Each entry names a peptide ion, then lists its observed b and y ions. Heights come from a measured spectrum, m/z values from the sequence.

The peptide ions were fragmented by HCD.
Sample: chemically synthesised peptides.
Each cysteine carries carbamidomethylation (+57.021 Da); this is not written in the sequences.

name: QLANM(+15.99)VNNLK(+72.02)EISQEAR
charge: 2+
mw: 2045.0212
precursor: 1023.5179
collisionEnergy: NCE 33
m_z: [175.119, 242.150, 246.156, 313.187, 375.199, 427.230, 503.257, 590.289, 703.373, 832.416, 1014.504, 1032.532, 1145.616, 1259.659, 1373.702, 1472.770, 1619.806, 1733.849]
abundance: [25, 20, 22, 10, 10, 5, 10, 70, 38, 62, 26, 74, 36, 41, 100, 48, 4, 6]
ann: ["y1", "b2", "y2", "b3", "y3", "b4", "y4", "y5", "y6", "y7", "b9", "y8", "y9", "y10", "y11", "y12", "y13", "y14"]

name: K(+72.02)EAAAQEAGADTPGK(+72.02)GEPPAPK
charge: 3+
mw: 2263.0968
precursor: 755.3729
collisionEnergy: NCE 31
m_z: [147.113, 244.166, 315.203, 330.166, 348.190, 400.693, 401.203, 412.255, 436.211, 464.722, 472.240, 509.308, 525.285, 543.277, 575.809, 638.351, 671.336, 685.315, 695.372, 800.378, 871.416, 895.488, 928.437, 999.474, 1049.563, 1114.501, 1150.610, 1215.549, 1265.637, 1312.602, 1336.674, 1393.696]
abundance: [48, 100, 29, 7, 3, 1, 6, 1, 2, 3, 3, 13, 9, 2, 4, 1, 2, 1, 5, 3, 2, 1, 1, 1, 10, 2, 1, 1, 2, 1, 1, 1]
ann: ["y1", "y2", "y3", "b2", "y7^2", "b7^2", "b3", "y4", "b8^2", "b9^2", "b4", "y5", "y10^2", "b5", "y11^2", "y6", "b6", "b14^2", "y7", "b7", "b8", "y8", "b9", "b10", "y10", "b11", "y11", "b12", "y12", "b13", "y13", "y14"]

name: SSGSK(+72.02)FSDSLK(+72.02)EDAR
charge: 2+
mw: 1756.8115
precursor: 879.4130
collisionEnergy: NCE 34
m_z: [175.071, 175.119, 246.156, 361.183, 490.226, 690.342, 890.458, 1005.485, 1092.517, 1239.585, 1439.701]
abundance: [4, 57, 32, 11, 15, 16, 29, 27, 80, 100, 12]
ann: ["b2", "y1", "y2", "y3", "y4", "y5", "y7", "y8", "y9", "y10", "y11"]

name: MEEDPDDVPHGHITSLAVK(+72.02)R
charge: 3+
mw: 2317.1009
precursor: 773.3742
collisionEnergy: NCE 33
m_z: [175.119, 261.090, 375.235, 390.133, 474.303, 505.160, 577.338, 645.867, 694.394, 743.928, 745.457, 801.442, 846.504, 858.955, 907.481, 959.588, 964.995, 1029.516, 1094.037, 1096.647, 1153.669, 1290.728, 1387.781]
abundance: [46, 57, 7, 15, 6, 13, 6, 17, 93, 29, 11, 25, 32, 9, 100, 17, 13, 19, 7, 21, 33, 15, 40]
ann: ["y1", "b2", "y2", "b3", "y3", "b4", "y10^2", "y11^2", "y12^2", "y13^2", "y6", "y14^2", "y7", "y15^2", "y16^2", "y8", "y17^2", "y18^2", "y19^2", "y9", "y10", "y11", "y12"]

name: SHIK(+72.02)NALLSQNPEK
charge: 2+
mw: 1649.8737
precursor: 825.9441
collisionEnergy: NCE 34
m_z: [147.113, 225.098, 276.155, 338.182, 373.208, 487.251, 538.298, 615.310, 652.341, 702.342, 723.378, 782.428, 815.426, 836.462, 928.510, 949.547, 999.547, 1113.590, 1278.680, 1313.706, 1426.790]
abundance: [20, 100, 4, 57, 40, 14, 12, 5, 9, 24, 19, 4, 13, 12, 9, 9, 13, 19, 7, 24, 16]
ann: ["y1", "b2", "y2", "b3", "y3", "y4", "b4", "y5", "b5", "y6", "b6", "y13^2", "y7", "b7", "y8", "b8", "y9", "y10", "b11", "y11", "y12"]

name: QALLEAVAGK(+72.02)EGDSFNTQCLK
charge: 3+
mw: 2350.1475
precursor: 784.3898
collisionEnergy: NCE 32
m_z: [147.113, 200.103, 260.197, 313.187, 426.271, 455.726, 591.822, 620.333, 626.351, 649.334, 721.362, 725.419, 796.456, 853.478, 898.928, 902.442, 997.477, 1019.991, 1053.594, 1103.028, 1112.052, 1169.526]
abundance: [100, 59, 37, 35, 38, 11, 8, 8, 40, 2, 33, 48, 12, 14, 16, 28, 9, 10, 15, 10, 14, 33]
ann: ["y1", "b2", "y2", "b3", "b4", "y7^2", "b11^2", "b12^2", "b6", "y5", "b14^2", "b7", "b8", "b9", "y16^2", "b17^2", "y8", "y18^2", "b10", "b20^2", "y20^2", "y10"]

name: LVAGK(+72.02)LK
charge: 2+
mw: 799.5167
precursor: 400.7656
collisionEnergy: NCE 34
m_z: [147.113, 213.160, 260.197, 284.197, 341.218, 460.313, 517.334, 541.334, 588.372, 687.440]
abundance: [9, 15, 23, 1, 1, 9, 21, 2, 100, 18]
ann: ["y1", "b2", "y2", "b3", "b4", "y3", "y4", "b5", "y5", "y6"]

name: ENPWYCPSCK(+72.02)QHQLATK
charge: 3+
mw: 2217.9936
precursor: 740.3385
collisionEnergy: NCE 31
m_z: [147.113, 244.093, 248.160, 319.198, 341.146, 349.203, 432.282, 527.225, 560.340, 593.306, 636.822, 690.288, 697.399, 761.808, 765.364, 846.895, 986.427, 988.461, 1025.574, 1045.483]
abundance: [100, 79, 21, 14, 4, 13, 34, 17, 21, 10, 11, 4, 10, 22, 8, 34, 29, 11, 13, 48]
ann: ["y1", "b2", "y2", "y3", "b3", "y6^2", "y4", "b4", "y5", "y9^2", "y10^2", "b5", "y6", "b11^2", "y12^2", "y13^2", "b15^2", "y15^2", "y8", "y16^2"]